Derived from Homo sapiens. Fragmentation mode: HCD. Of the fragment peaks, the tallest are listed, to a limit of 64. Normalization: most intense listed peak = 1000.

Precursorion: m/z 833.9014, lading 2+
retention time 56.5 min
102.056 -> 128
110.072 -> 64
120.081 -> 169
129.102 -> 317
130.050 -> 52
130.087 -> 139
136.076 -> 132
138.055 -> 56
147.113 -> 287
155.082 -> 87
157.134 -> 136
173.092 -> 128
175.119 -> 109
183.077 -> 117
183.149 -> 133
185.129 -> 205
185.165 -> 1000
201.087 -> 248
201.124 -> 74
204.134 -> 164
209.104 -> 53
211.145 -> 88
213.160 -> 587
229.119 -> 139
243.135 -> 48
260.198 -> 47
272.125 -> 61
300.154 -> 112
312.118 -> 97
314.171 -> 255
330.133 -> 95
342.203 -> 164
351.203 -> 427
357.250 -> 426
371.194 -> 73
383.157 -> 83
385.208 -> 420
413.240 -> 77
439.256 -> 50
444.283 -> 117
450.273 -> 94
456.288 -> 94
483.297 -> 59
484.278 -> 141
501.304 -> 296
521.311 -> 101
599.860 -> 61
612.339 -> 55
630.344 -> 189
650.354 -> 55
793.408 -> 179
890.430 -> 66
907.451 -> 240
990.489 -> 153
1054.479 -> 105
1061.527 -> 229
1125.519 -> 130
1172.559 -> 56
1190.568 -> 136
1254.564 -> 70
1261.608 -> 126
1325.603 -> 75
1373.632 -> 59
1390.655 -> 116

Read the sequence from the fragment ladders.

Precursor m/z 833.9014, charge 2+, neutral mass 1665.788 Da.

Beginning at water plus a proton (19.018), read the y ions from the C-terminus:
y1 147.113: +128.095 = K
y2 260.198: +113.085 = L/I
y3 357.250: +97.052 = P
y4 444.283: +87.033 = S
y5 501.304: +57.021 = G
y6 630.344: +129.040 = E
y7 793.408: +163.064 = Y
y8 907.451: +114.043 = N
y9 1054.479: +147.028 = M(+15.99)
y10 1125.519: +71.040 = A
y11 1254.564: +129.045 = E
y12 1325.603: +71.039 = A
From the end of the y ladder to the whole peptide (MH+): 341.19 = unidentified residues

b series, read from the N-terminus, starting from a proton (1.007):
b2 213.160: +212.153 = a gap consistent with L/I + V
b3 342.203: +129.043 = E
b4 413.240: +71.037 = A

Reading, N- to C-terminus: {212.153}EAEAM[+15.9949]NYEGSPLK (unresolved stretches are given as masses). Any L could be I.

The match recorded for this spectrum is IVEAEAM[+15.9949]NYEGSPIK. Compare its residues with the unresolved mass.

IV accounts for the 212.153 gap (calc. 212.152).
Calculated mass 1665.792 Da; observed 1665.788 Da.

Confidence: 0.99
Explained peaks: 185.165 = a2, 213.160 = b2, 357.250 = y3, 129.102 = y1-H2O, 501.304 = y5, 147.113 = y1, 201.087 = EA internal, 907.451 = y8, 1061.527 = y10-CH4SO, 630.344 = y6, 793.408 = y7, 342.203 = b3, 990.489 = y9-CH4SO, 484.278 = y5-NH3, 130.087 = y1-NH3, 229.119 = VE internal, 1190.568 = y11-CH4SO, 183.149 = PI-CO internal, 136.076 = immonium Y, 1125.519 = y10, 173.092 = EA-CO internal, 102.056 = immonium E, 1261.608 = y12-CH4SO, 183.077 = EA-H2O internal, 444.283 = y4, 1390.655 = y13-CH4SO, 300.154 = VEA internal, 1054.479 = y9, 211.145 = PI internal, 413.240 = b4, 1325.603 = y12, 201.124 = VE-CO internal, 1254.564 = y11, 890.430 = y8-NH3, 272.125 = AEA internal, 483.297 = y5-H2O, 612.339 = y6-H2O, 260.198 = y2